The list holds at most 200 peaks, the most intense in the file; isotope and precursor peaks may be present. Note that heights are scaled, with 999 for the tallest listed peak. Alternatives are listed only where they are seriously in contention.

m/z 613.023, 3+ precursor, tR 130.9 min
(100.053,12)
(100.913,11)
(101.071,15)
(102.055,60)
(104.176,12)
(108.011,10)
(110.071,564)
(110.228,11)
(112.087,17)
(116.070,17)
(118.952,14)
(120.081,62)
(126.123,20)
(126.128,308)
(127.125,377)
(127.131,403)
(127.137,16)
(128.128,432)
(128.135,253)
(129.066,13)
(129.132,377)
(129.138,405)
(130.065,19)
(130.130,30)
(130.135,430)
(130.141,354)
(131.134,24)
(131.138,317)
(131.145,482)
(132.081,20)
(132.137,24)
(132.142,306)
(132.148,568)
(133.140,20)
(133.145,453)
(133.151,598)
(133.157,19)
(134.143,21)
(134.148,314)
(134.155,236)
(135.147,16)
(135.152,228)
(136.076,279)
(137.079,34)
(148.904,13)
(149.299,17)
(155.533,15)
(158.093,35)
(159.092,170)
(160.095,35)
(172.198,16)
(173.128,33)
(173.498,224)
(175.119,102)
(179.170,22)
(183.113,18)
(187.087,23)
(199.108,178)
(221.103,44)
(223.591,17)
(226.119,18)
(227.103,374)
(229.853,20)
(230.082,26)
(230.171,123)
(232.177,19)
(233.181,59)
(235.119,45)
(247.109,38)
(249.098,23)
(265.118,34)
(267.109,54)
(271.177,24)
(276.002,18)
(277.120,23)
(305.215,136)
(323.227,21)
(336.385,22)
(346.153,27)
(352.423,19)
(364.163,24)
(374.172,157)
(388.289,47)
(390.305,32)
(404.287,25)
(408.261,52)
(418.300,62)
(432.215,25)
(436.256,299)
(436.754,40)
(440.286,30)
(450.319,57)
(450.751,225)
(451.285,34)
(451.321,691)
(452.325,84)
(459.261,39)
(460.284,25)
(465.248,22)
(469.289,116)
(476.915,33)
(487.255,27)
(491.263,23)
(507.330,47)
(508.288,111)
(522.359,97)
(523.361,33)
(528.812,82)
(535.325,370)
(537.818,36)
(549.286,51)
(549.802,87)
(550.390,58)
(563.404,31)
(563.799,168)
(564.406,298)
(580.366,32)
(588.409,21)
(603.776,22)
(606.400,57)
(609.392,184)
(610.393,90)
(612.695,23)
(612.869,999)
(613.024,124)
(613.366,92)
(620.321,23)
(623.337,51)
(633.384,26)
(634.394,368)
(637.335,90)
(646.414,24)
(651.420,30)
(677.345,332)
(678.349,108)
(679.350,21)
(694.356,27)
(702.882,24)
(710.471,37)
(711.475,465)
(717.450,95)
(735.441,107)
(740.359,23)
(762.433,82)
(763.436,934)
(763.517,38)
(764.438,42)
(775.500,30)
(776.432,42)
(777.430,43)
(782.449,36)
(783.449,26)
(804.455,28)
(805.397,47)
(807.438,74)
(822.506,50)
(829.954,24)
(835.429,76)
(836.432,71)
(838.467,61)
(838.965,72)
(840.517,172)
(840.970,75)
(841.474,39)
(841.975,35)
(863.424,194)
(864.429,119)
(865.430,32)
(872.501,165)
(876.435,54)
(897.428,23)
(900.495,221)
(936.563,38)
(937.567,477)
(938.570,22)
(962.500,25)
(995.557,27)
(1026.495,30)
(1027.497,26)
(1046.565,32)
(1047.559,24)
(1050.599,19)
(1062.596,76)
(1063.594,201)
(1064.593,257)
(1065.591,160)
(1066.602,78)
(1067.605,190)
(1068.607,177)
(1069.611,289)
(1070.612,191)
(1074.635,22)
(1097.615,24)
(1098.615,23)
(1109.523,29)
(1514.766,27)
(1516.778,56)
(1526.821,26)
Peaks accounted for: imm E (102.055) | imm H (110.071) | imm F (120.081) | reporter (126.123) | reporter (126.128) | reporter (127.125) | reporter (127.131) | reporter (127.137) | reporter (128.128) | reporter (128.135) | reporter (129.132) | reporter (129.138) | reporter (130.130) | reporter (130.135) | reporter (130.141) | reporter (131.134) | reporter (131.138) | reporter (131.145) | reporter (132.137) | reporter (132.142) | reporter (132.148) | reporter (133.140) | reporter (133.145) | reporter (133.151) | reporter (133.157) | reporter (134.143) | reporter (134.148) | reporter (134.155) | reporter (135.147) | reporter (135.152) | internal PE-CO (199.108) | internal PE (227.103) | internal HP (235.119) | internal EH-H2O (249.098) | internal EH (267.109) | internal EF (277.120) | intact tag (305.215) | internal EHP-H2O (346.153) | internal EHP (364.163) | internal PEF (374.172) | a1 (408.261) | b1 (436.256) | b5²⁺ (450.751) | y1 (451.321) | y1 M+1 (452.325) | y5-H2O²⁺ (460.284) | internal VVEH (465.248) | y5²⁺ (469.289) | internal PEFL (487.255) | a2 (507.330) | y6-H2O²⁺ (528.812) | b2 (535.325) | y6²⁺ (537.818) | b7²⁺ (563.799) | y2 (564.406) | a3 (606.400) | prec³⁺ (613.024) | b3 (634.394) | b8²⁺ (637.335) | y3 (711.475) | a4 (735.441) | b4 (763.436) | b4 M+1 (764.438) | y4-H2O (822.506) | y4 (840.517) | a5 (872.501) | b5 (900.495) | y5 (937.567) | y5 M+1 (938.570) | y6 (1074.635)
Suggested sequence: (tmtpro)-MVVEHPEFLK(tmtpro)
P(correct): 0.99
PTMs: a TMTpro tag on the N-terminus and a TMTpro tag on K10
Molecular formula: C73[13C]14H139N15[15N]4O21S
Intensity explained: 64%
Cleavages seen: 9 of 9
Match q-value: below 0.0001
Order not shown by the fragments: none

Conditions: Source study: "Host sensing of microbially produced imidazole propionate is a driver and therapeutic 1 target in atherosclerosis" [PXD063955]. The sample was sourced from Mus musculus. enzyme=trypsin. Spectra were recorded on Orbitrap Fusion using HCD fragmentation.